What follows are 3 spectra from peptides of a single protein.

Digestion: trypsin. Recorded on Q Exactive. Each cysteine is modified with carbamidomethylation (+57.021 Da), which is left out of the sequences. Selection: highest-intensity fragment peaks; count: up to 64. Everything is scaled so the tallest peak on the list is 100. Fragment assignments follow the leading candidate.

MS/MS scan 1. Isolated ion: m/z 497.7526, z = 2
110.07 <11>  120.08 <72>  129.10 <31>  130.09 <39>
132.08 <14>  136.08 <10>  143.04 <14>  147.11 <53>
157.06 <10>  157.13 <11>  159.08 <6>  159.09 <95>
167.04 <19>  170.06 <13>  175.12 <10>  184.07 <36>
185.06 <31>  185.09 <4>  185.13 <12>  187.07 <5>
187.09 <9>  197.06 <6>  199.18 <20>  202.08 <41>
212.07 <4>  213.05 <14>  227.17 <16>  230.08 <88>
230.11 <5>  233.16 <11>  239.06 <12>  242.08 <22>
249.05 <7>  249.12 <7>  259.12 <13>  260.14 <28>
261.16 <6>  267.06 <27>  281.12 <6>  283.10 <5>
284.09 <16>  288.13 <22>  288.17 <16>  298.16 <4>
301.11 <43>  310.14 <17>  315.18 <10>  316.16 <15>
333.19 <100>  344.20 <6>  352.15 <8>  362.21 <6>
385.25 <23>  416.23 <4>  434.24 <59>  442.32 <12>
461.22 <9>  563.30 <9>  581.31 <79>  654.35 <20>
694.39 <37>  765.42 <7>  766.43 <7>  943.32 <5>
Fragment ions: immonium F = 120.08, y1-H2O = 129.10, y1-NH3 = 130.09, y1 = 147.11, internal AL-CO = 157.13, immonium W = 159.09, internal AL = 185.13, internal DA = 187.07, a2 = 202.08, b2-H2O = 212.07, b2-NH3 = 213.05, b2 = 230.08, internal LF-CO = 233.16, internal FT = 249.12, internal TW-CO = 260.14, internal LF = 261.16, b3-H2O = 283.10, b3-NH3 = 284.09, internal TW = 288.13, b3 = 301.11, y2-H2O = 315.18, y2-NH3 = 316.16, y2 = 333.19, internal LFT-H2O = 344.20, internal LFT = 362.21, y3-H2O = 416.23, y3 = 434.24, y4-H2O = 563.30, y4 = 581.31, y5 = 694.39
First choice: NDALFTWK [high, 99%]

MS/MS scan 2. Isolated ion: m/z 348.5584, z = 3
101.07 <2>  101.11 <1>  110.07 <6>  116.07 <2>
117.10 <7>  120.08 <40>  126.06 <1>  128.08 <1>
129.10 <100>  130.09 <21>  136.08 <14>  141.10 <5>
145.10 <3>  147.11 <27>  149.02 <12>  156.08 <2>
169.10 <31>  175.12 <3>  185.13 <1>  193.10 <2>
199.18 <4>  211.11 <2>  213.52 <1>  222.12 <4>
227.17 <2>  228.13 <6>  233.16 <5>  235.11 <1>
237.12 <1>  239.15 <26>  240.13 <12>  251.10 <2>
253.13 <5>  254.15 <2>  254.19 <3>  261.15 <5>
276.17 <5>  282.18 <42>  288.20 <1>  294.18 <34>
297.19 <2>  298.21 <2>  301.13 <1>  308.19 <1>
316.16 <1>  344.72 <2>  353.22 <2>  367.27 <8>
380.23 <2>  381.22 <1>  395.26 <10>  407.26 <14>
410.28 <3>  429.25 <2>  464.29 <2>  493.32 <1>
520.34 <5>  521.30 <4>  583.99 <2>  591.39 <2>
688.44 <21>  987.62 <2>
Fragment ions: immonium Q = 101.07, immonium K = 101.11, immonium F = 120.08, y1-H2O = 129.10, y1-NH3 = 130.09, y1 = 147.11, b2-NH3 = 211.11, b2 = 228.13, b5-NH3^2 = 254.15, y2-H2O = 276.17, internal PAI = 282.18, y2 = 294.18, internal KPA = 297.19, internal AII = 298.21, y6^2 = 344.72, internal PAII = 395.26, y3 = 407.26, internal KPAI = 410.28, y8-NH3^2 = 464.29, y5 = 591.39, y6 = 688.44
First choice: VQKPAIIFK [high, 99%]

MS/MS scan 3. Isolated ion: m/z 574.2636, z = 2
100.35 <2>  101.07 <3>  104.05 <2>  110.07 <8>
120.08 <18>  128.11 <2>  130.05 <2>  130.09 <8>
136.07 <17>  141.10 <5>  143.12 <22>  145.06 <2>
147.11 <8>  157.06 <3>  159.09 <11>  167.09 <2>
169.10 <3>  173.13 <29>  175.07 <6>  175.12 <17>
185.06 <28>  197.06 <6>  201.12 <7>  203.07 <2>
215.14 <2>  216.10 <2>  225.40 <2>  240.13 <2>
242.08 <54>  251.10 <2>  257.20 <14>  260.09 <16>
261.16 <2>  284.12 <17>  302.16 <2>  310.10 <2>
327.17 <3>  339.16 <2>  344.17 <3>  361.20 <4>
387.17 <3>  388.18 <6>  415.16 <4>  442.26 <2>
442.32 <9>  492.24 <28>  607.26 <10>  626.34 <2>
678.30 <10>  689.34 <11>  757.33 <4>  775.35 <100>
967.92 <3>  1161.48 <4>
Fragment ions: immonium M = 104.05, internal PA-CO = 141.10, internal SG = 145.06, immonium W = 159.09, internal PA = 169.10, a2 = 175.07, y1 = 175.12, b2-H2O = 185.06, b2 = 203.07, b3-H2O = 242.08, b3 = 260.09, internal PAD = 284.12, y2-NH3 = 344.17, y2 = 361.20, y6^2 = 388.18, internal PADM = 415.16, y3 = 492.24, y4 = 607.26, y5 = 678.30, y6 = 775.35
First choice: DSGIPADMWR [high, 99%]

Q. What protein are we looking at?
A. Methionine--tRNA ligase (metG, A0AA87NRE7, Treponema medium).

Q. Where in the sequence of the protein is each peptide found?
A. DSGIPADMWR (350-359), NDALFTWK (370-377), VQKPAIIFK (555-563).

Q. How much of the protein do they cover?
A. 27 of 805 residues covered (3%).